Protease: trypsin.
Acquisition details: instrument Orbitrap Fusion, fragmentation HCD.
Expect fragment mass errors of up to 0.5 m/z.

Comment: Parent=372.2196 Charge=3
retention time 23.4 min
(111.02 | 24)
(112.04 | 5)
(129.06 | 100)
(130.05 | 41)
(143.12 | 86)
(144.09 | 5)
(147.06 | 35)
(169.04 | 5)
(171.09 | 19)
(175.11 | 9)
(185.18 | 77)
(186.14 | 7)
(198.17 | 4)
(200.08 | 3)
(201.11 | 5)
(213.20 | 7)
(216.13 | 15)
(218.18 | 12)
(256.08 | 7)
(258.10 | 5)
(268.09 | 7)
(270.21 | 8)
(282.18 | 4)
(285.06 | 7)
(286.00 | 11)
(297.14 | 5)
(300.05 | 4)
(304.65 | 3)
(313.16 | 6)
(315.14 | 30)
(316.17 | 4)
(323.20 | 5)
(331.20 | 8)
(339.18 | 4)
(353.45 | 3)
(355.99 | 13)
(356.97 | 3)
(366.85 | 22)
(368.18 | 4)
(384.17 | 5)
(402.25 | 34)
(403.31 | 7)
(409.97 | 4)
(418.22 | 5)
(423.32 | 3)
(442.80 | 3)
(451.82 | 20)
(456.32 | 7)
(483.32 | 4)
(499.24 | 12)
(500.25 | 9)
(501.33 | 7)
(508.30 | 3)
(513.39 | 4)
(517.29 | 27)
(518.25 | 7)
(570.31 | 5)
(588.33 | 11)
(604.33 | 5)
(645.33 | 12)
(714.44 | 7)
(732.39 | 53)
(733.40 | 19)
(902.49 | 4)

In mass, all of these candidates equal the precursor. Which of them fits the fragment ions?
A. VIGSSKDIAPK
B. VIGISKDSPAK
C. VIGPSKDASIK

Candidate B: VIGISKDSPAK.

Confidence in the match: 0.99
Explained peaks:
  147.06 y1
  218.18 y2
  315.14 y3
  402.25 y4
  517.29 y5
  645.33 y6
  323.20 y6^2+
  216.13 y6^3+
  732.39 y7
  366.85 y7^2+
  423.32 y8^2+
  902.49 y9
  451.82 y9^2+
  508.30 y10^2+
  213.20 b2
  270.21 b3
  129.06 y1-H2O
  201.11 y2-NH3
  185.18 a2
  499.24 y5-H2O or y10-H2O^2+
  403.31 y4 13C
  518.25 y5 13C
  733.40 y7 13C